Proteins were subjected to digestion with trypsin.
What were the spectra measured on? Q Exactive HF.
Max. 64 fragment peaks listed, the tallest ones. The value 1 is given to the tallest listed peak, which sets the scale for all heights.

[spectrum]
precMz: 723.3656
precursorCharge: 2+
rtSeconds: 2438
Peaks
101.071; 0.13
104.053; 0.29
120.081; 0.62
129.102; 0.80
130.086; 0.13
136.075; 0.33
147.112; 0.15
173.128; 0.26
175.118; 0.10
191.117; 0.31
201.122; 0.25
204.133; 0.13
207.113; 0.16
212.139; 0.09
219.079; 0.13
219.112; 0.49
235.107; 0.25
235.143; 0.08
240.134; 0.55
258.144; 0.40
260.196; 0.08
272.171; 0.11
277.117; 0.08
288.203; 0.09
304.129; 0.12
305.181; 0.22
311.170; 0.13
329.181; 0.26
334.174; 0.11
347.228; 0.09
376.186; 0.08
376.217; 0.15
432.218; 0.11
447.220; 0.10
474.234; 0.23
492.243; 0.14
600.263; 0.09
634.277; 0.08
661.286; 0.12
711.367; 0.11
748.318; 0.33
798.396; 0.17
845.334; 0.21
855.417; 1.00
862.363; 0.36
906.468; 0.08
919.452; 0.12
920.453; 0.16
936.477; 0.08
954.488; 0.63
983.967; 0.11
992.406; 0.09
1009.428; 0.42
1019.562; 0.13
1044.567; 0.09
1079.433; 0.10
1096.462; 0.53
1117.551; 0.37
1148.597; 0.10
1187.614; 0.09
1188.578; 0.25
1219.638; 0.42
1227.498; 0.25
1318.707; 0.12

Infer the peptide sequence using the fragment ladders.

Given a precursor m/z of 723.3656 and a charge of 2+, the neutral mass equals 1444.717 Da.

From a start of water plus a proton (19.018), the y ions read from the C-terminal end:
y1 147.112: +128.094 = K
y2 204.133: +57.021 = G
y3 305.181: +101.048 = T
y4 376.217: +71.036 = A
y 711.367: +335.150 = a gap that this step does not resolve
y 798.396: +87.029 = S
y 855.417: +57.021 = G
y 954.488: +99.071 = V
y 1117.551: +163.063 = Y
y 1188.578: +71.027 = A
From the last y ion to the whole peptide (MH+): 257.15 = possibly E + K, or R + T

The b ladder begins at 1.007 (a proton) and is read from the N-terminus:
b 258.144: +257.137 = possibly E + K, or R + T
b 329.181: +71.037 = A
b 492.243: +163.062 = Y

Putting the steps together: [gap 257.137]AYVGS[gap 335.150]ATGK. This is not a full sequence.

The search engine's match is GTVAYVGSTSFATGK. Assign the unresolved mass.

GTV accounts for the 257.137 gap (calc. 257.138).
TSF accounts for the 335.150 gap (calc. 335.148).
Whole peptide: calculated 1444.720 Da, measured 1444.717.

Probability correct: 99%
Fragment matches:
147.112 → y1+
204.133 → y2+
305.181 → y3+
376.217 → y4+
711.367 → y7+
798.396 → y8+
855.417 → y9+
954.488 → y10+
1117.551 → y11+
1188.578 → y12+
258.144 → b3+
329.181 → b4+
492.243 → b5+
129.102 → y1-H2O+
130.086 → y1-NH3+
936.477 → y10-H2O+
240.134 → b3-H2O+
311.170 → b4-H2O+
474.234 → b5-H2O+
173.128 → TV-CO internal
191.117 → FA-CO internal
201.122 → TV internal
207.113 → AY-CO internal
219.112 → FA internal
235.107 → AY internal
334.174 → VAY internal
120.081 → immonium F
136.075 → immonium Y